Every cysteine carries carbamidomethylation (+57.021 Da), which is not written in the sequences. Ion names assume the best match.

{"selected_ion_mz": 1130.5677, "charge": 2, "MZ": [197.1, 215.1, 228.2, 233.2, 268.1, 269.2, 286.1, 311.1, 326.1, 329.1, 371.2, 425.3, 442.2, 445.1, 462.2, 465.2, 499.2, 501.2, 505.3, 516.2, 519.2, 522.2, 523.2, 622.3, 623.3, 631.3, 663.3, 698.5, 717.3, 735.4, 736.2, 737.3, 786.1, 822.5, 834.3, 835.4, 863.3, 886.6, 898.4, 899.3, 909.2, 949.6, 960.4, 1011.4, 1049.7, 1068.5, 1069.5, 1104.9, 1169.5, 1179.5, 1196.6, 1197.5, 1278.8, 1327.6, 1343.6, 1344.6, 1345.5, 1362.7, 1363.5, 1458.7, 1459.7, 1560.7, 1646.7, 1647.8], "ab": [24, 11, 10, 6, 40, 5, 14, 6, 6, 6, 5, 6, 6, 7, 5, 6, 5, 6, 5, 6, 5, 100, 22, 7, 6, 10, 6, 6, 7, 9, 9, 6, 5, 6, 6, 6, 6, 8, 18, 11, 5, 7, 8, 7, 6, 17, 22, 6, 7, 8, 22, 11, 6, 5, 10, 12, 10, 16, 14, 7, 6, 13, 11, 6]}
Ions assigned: [(522.2, "y4"), (268.1, "b3-H2O"), (197.1, "b2-H2O"), (1196.6, "y10"), (523.2, "y4 M+1"), (898.4, "y7"), (1068.5, "y9"), (1362.7, "b13"), (1363.5, "b13 M+1"), (286.1, "b3"), (1344.6, "b13-H2O"), (215.1, "b2"), (1197.5, "y10 M+1"), (1646.7, "y14"), (1343.6, "y11"), (1345.5, "b13-H2O M+1"), (735.4, "y6"), (1179.5, "y10-NH3"), (1458.7, "y12"), (717.3, "y6-H2O"), (1011.4, "y8"), (1647.8, "y14 M+1"), (425.3, "y3"), (1459.7, "y12 M+1"), (663.3, "y11-H2O^2"), (505.3, "y4-NH3"), (371.2, "a4")]
Proposed sequence: ITAINTSTDFQGLYNVPSYR
Est. probability: 99%
Modifications: none
Molecular formula: C101H154N26O33
Calculated monoisotopic mass: 2259.1172 Da
Bond coverage: 12 of 19
Protein: Photosystem II extrinsic protein O (Tery_3917, Q10XS5)
Residues: 159-178
Taxon: Trichodesmium erythraeum
Order not shown by the fragments: I1-T2, I4-T6, S7-T8, N15-V16, S18-R20

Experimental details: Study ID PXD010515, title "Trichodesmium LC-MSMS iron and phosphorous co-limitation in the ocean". The material is from Trichodesmium erythraeum IMS101. Experimental condition: strain: IMS101. Protease for the digest: trypsin. Recorded on Orbitrap Fusion. The fragment scans are low resolution (about ±0.5 m/z).